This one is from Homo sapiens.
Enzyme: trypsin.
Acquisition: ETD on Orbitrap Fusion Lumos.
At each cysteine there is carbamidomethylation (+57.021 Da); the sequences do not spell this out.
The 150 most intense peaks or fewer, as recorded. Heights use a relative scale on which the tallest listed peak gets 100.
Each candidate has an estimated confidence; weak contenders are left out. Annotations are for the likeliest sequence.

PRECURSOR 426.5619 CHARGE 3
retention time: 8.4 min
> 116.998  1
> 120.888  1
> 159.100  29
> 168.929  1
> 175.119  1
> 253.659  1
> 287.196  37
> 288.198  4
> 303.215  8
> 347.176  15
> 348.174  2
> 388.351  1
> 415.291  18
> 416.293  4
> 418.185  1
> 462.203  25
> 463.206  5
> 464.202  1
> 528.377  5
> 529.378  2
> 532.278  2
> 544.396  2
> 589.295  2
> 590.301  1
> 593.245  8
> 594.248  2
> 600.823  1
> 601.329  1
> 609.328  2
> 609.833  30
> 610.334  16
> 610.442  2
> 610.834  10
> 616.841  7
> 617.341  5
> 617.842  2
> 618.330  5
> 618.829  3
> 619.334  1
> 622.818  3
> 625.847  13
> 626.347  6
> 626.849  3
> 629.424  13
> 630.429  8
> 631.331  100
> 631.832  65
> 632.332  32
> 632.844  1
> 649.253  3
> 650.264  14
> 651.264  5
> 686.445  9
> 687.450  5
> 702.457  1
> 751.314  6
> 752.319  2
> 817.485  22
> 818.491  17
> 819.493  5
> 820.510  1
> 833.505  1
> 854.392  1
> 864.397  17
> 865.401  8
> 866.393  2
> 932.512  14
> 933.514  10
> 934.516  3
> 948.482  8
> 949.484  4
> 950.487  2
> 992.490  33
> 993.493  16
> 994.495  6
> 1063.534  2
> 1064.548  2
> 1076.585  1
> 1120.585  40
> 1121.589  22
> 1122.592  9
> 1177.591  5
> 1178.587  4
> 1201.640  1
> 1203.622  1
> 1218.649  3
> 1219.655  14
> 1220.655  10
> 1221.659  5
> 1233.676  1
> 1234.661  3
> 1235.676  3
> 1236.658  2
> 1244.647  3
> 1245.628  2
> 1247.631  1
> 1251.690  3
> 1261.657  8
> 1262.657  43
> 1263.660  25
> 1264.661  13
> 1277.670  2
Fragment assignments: 175.12 y1 +R, 303.22 y2 +K, 544.40 y4 +IK, 833.51 y7 +MGT, 159.10 z1 +R, 287.20 z2 +K, 415.29 z3 +K, 528.38 z4 +I, 686.45 z6 +GT, 817.49 z7 +M, 932.51 z8 +D, 532.28 z9^2+ +M, 347.18 c3 +TPM, 462.20 c4 +D, 593.25 c5 +M, 650.26 c6 +G, 751.31 c7 +T, 864.40 c8 +I, 992.49 c9 +K, 1120.59 c10 +K, 630.43 z5+1, 687.45 z6+1, 818.49 z7+1, 933.51 z8+1, 649.25 c6-1, 1277.67 parent, 288.20 z2 13C, 416.29 z3 13C, 463.21 c4 13C, 529.38 z4 13C, 594.25 c5 13C, 651.26 c6 13C, 752.32 c7 13C, 819.49 z7+1 13C, 865.40 c8 13C, 934.52 z8+1 13C, 993.49 c9 13C, 994.50 c9 13C2, 1121.59 c10 13C, 1122.59 c10 13C2
Interpretation: TPMDMGTIKKR (0.99)
Mods: none | Backbone bonds with an ion: 9 of 10 | Protein: Bromodomain-containing protein 4 (BRD4, O60885) | Location: 103-113 | Precursor neutral mass: 1276.664 Da | Residues whose order the peaks leave open: T1-P2